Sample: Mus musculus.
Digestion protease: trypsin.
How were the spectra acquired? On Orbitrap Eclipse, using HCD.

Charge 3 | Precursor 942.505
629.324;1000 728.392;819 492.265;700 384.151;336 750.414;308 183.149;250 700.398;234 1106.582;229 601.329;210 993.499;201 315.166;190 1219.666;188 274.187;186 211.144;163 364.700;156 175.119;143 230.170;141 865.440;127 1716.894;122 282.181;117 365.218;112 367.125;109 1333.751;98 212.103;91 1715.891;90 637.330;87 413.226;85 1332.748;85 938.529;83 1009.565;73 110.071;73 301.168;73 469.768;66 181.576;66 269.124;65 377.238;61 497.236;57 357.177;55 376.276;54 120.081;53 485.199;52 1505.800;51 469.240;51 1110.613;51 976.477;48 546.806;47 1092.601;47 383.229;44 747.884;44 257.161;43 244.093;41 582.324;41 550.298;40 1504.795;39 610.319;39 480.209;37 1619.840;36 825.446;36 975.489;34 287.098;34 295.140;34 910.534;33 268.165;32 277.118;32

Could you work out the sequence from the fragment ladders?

The precursor sits at m/z 942.505 with charge 3+, so the neutral mass is 2824.493 Da.

y series | from C-terminus | start H2O + H+ (19.018):
y1 175.119: +156.101 = R
y2 274.187: +99.068 = V
y4 550.298: +276.111 = perhaps E + F (order unknown)
y5 637.330: +87.032 = S
y6 750.414: +113.084 = L/I
y7 865.440: +115.026 = D
y8 993.499: +128.059 = Q
y9 1106.582: +113.083 = L/I
y10 1219.666: +113.084 = L/I
y11 1332.748: +113.082 = L/I
y13 1504.795: +172.047 = perhaps D + G (order unknown)
y15 1715.891: +211.096 = perhaps N + P (order unknown)
Intact peptide (MH+) less the final y ion: 1109.61 = a gap (residues unknown)

With a proton (1.007) as the starting point, the b ladder from the N-terminus reads:
b1 377.238: +376.231 = F with the terminal +229.16
b2 492.265: +115.027 = D
b3 629.324: +137.059 = H
b4 728.392: +99.068 = V
b5 825.446: +97.054 = P
b6 938.529: +113.083 = L/I
b7 1009.565: +71.036 = A
b8 1110.613: +101.048 = T

These singly charged ions give only part of the sequence: [+229.1629]-FDHVPLAT[gap 211.096][gap 172.047]LLLQDLS[gap 276.111]VR. L = Leu or Ile.

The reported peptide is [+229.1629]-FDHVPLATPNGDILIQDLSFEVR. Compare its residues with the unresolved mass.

PN weighs 211.096, for the gap of 211.096.
GD weighs 172.048, for the gap of 172.047.
FE weighs 276.111, for the gap of 276.111.
Whole peptide: calculated 2824.496 Da, measured 2824.493.

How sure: 99%
Peak annotations: y1 at 175.12, y2 at 274.19, y4 at 550.30, y5 at 637.33, y6 at 750.41, y7 at 865.44, y8 at 993.50, y9 at 1106.58, y10 at 1219.67, y11 at 1332.75, y13 at 1504.80, y15 at 1715.89, b1 at 377.24, b2 at 492.27, b3 at 629.32, b3++ at 315.17, b4 at 728.39, b4++ at 364.70, b5 at 825.45, b5++ at 413.23, b6 at 938.53, b6++ at 469.77, b7 at 1009.57, b8 at 1110.61, y2-NH3 at 257.16, y8-H2O at 975.49, y8-NH3 at 976.48, b8-H2O at 1092.60, b8-H2O++ at 546.81, a3 at 601.33, a4 at 700.40, a6 at 910.53, internal PL-CO at 183.15, internal PL at 211.14, internal PN at 212.10, internal QD at 244.09, internal PNG at 269.12, internal FE at 277.12, internal PLA at 282.18, internal NGD at 287.10, internal IQD at 357.18, internal PLAT at 383.23, internal PNGD at 384.15, internal PNGDI at 497.24, internal PNGDIL at 610.32, imm. H at 110.07, imm. F at 120.08, cleaved tag at 230.17, y11 iso1 at 1333.75, y13 iso1 at 1505.80, y15 iso1 at 1716.89